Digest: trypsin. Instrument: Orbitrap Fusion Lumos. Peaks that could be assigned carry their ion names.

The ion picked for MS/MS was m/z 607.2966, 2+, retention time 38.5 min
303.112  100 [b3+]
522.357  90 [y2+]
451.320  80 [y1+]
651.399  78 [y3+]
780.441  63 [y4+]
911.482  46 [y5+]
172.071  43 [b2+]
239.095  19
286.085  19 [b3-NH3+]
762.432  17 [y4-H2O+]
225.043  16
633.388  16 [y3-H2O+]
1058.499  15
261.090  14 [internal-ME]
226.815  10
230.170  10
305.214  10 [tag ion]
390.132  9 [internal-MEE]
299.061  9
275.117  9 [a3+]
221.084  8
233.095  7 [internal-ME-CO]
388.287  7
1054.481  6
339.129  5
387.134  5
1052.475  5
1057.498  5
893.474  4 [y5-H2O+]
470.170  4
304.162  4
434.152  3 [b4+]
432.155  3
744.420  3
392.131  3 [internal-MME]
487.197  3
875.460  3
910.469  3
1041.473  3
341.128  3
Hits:
- NGMMEEAK(+304.21) (confidence 0.99)
Molecular formula: C43[13C]7H85N11[15N]2O17S2; Monoisotopic mass: 1212.5803 Da; Precursor mass error: -1.4 ppm; Cleavages seen: 6 of 7; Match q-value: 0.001; Measured neutral mass: 1212.579 Da